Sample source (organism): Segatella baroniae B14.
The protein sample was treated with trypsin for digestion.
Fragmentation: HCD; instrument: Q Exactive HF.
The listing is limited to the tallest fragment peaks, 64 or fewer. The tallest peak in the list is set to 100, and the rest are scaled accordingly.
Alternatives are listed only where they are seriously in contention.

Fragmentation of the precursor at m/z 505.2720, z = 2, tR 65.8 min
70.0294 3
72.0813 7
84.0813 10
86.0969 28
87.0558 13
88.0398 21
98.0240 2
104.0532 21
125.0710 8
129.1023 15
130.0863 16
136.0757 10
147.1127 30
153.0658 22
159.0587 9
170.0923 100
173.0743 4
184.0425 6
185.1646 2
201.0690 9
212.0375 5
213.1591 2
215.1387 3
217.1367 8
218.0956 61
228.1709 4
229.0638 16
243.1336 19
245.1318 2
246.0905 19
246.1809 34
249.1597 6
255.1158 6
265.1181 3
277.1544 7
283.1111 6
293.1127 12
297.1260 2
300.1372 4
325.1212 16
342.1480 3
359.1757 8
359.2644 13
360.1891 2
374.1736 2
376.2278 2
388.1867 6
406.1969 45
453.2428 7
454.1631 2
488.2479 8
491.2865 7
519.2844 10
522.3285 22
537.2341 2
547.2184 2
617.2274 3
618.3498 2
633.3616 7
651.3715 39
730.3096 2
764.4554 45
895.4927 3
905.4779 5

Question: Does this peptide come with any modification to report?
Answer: No, none.

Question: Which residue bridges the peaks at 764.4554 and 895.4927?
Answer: Measured gap 131.0373 versus residue mass 131.0405: a match to methionine (M).

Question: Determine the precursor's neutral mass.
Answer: Multiplying (m/z − 1.00728) by 2 gives a neutral mass of 1008.529 Da.

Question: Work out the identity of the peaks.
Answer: 147.1127 -> y1 +K, 246.1809 -> y2 +V, 359.2644 -> y3 +I, 522.3285 -> y4 +Y, 651.3715 -> y5 +E, 764.4554 -> y6 +L, 895.4927 -> y7 +M, 246.0905 -> b2 +NM, 359.1757 -> b3 +L, 129.1023 -> y1-H2O, 130.0863 -> y1-NH3, 228.1709 -> y2-H2O, 633.3616 -> y5-H2O, 229.0638 -> b2-NH3, 342.1480 -> b3-NH3, 87.0558 -> a1, 218.0956 -> a2, 185.1646 -> internal-IV-CO, 213.1591 -> internal-IV, 215.1387 -> internal-LE-CO, 217.1367 -> internal-ML-CO, 243.1336 -> internal-LE, 245.1318 -> internal-ML, 249.1597 -> internal-YI-CO, 265.1181 -> internal-EY-CO, 277.1544 -> internal-YI, 293.1127 -> internal-EY, 374.1736 -> internal-MLE, 388.1867 -> internal-LEY-H2O, 406.1969 -> internal-LEY, 519.2844 -> internal-LEYI, 537.2341 -> internal-MLEY, 72.0813 -> V immonium, 84.0813 -> K-NH3 immonium, 86.0969 -> L/I immonium, 104.0532 -> M immonium, 136.0757 -> Y immonium

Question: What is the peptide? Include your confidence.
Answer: NMLEYIVK
Estimated confidence: 0.99
Lower-ranked matches: none in contention

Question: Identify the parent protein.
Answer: Exo-1,4-beta glucosidase (PBR_0352, D8DY03), residues 326 to 333.